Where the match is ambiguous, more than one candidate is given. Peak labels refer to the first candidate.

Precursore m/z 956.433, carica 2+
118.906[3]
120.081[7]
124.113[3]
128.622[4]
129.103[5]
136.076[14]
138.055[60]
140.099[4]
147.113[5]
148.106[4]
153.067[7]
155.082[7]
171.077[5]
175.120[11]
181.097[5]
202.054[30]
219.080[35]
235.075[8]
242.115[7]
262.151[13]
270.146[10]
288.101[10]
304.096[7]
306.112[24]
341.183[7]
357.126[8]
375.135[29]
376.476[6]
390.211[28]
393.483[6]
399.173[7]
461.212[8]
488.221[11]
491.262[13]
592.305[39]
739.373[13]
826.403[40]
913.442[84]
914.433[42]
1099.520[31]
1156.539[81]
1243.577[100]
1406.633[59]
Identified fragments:
- imm(F), 120.08
- imm(Y), 136.08
- b2-CH4SO, 155.08
- y1, 175.12
- b2, 219.08
- int(M[Oxidation]S), 235.08
- b3-CH4SO, 242.12
- y2, 262.15
- b3-H2O, 288.10
- b3, 306.11
- b4-H2O, 375.14
- y4, 390.21
- b5-H2O, 488.22
- y5, 491.26
- y6, 592.31
- y7, 739.37
- y8, 826.40
- y9, 913.44
- y10, 1099.52
- y11, 1156.54
- y12, 1243.58
- y13, 1406.63
Putative IDs:
1) AM[Oxidation]SSLYSGWSSFTTGASR: firm
Modifications: oxidation on M2
Calculated monoisotopic mass: 1910.8469 Da
Explained intensity: 74%
Bond coverage: 14 of 17
From protein: ADP-ribosylation factor GTPase-activating protein 1 (ARFGAP1, Q8N6T3)
Protein positions: 203-220
Observed mass: 1910.851 Da
Residues whose order the peaks leave open: A1-M2, S4-L5, G15-A16

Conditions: The sample material stems from Homo sapiens. The technique used to fragment the peptides was HCD.